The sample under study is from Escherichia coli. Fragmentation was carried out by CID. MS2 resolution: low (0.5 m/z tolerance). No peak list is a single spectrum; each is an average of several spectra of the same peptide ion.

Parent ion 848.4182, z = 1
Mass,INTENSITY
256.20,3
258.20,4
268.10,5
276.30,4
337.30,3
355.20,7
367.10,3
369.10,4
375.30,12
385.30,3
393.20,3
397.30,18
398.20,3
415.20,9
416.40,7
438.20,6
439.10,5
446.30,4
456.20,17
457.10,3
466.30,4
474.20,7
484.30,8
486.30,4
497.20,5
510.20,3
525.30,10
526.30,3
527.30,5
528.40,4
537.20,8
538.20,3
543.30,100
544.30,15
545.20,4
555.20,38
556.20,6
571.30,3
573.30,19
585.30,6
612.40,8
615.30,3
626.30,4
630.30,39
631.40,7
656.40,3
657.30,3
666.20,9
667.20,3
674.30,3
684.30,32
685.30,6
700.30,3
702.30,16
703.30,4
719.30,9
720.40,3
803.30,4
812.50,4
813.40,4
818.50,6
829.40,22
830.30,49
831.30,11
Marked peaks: {"543.30": "y5", "830.30": "precursor-H2O", "630.30": "y6", "555.20": "b6-H2O", "684.30": "b7-H2O", "573.30": "b6", "456.20": "b5-H2O", "702.30": "b7", "544.30": "y5 M+1", "375.30": "y3", "525.30": "y5-H2O", "612.40": "y6-H2O", "631.40": "y6 M+1", "685.30": "b7-H2O M+1", "556.20": "b6-H2O M+1", "703.30": "b7 M+1", "457.10": "b5-H2O M+1", "526.30": "y5-H2O M+1"}
First choice: SMSPAVEK
Chance of being right: 99%
Other possibilities: none
Calculated mass: 847.4110 Da | Share of listed intensity explained: 61% | Cleavages seen: 5 of 7 | Protein: Ribosome-recycling factor (frr, P0A805) | Organism: Escherichia coli | Residues whose order the peaks leave open: S1-M2, P4-A5